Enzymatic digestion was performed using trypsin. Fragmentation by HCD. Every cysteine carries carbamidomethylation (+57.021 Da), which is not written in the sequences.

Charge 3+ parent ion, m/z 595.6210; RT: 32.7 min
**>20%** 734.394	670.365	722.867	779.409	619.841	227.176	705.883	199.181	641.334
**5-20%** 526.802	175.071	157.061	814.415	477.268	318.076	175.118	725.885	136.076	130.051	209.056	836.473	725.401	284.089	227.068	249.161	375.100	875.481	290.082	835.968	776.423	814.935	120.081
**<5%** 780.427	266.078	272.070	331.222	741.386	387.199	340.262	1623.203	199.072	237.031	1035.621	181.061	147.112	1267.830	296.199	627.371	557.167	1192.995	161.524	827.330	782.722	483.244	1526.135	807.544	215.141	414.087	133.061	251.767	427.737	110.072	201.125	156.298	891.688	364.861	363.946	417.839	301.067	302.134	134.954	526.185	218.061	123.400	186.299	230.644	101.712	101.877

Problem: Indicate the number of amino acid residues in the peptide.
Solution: 15 residues.

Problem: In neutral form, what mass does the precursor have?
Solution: M = (m/z − 1.00728) × 3 = 1783.841 Da.

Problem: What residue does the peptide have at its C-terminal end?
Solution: Arginine [R].

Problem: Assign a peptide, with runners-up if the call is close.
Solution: {"(+42.01)-DCGATWVVLGHSERR": 0.99}

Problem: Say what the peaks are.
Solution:
mz,ion
734.394,y(13)++
670.365,y(11)++
619.841,y(10)++
705.883,y(12)++
526.802,y(9)++
814.415,y(14)++
477.268,y(8)++
318.076,b(2)
175.118,y(1)
725.885,y(13)-NH3++
130.051,a(1)
375.100,b(3)
290.082,a(2)
331.222,y(2)
427.737,y(7)++
110.072,immonium H
218.061,int CG

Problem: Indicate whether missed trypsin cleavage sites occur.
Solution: 1, after R14.

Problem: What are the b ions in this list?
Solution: b2 and b3.

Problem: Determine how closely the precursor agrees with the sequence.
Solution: m/z (calc) = 595.6214; error = -0.7 ppm.